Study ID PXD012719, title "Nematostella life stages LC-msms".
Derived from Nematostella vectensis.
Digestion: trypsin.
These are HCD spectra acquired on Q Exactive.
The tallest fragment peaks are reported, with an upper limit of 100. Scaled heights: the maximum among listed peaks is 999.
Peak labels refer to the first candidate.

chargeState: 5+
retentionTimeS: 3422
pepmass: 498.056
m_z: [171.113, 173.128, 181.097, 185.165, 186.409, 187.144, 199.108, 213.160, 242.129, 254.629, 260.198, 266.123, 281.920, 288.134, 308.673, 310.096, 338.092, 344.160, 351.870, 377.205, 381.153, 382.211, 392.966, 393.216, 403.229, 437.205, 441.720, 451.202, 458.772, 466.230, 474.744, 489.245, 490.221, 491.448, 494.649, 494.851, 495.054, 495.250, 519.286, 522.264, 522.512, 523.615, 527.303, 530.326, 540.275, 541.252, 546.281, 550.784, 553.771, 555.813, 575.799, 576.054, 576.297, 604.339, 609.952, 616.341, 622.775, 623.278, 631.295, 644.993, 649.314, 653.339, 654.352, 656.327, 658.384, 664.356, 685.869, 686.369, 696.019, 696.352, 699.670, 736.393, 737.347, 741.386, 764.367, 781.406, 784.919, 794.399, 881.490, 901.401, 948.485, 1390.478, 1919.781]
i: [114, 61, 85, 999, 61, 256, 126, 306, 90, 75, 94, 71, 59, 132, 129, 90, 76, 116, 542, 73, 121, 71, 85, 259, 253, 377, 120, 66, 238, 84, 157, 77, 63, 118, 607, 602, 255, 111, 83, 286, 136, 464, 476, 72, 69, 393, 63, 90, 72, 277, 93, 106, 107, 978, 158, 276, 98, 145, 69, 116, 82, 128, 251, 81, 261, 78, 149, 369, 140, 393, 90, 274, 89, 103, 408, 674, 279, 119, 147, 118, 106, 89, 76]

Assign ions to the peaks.
260.198 = y2 +IK; 458.772 = y8++; 527.303 = y9++ +H; 351.870 = y9+++; 555.813 = y10++ +G; 604.339 = y11++ +P; 403.229 = y11+++; 685.869 = y12++ +Y; 736.393 = y13++ +T; 784.919 = y14++ +P; 523.615 = y14+++; 696.019 = y18+++; 288.134 = b2 +WT; 649.314 = b5-NH3; 901.401 = b7-NH3; 451.202 = b7-NH3++; 631.295 = b10-H2O++; 494.649 = parent-NH3^5; 266.123 = internal-GHA; 381.153 = internal-HQD; 494.851 = parent-NH3^5 isotope; 495.054 = parent-NH3^5 2nd isotope; 495.250 = parent-NH3^5 3rd isotope

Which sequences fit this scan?
WTIHQDHPTYPGHARPFANIK
Match probability: 0.99
Alternatives: none

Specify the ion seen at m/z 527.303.
The signal at m/z 527.303 corresponds to y9++, namely the last 9 residues (HARPFANIK), charge 2+.

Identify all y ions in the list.
y2, y8, y9, y10, y11, y12, y13, y14 and y18.

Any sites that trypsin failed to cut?
Zero.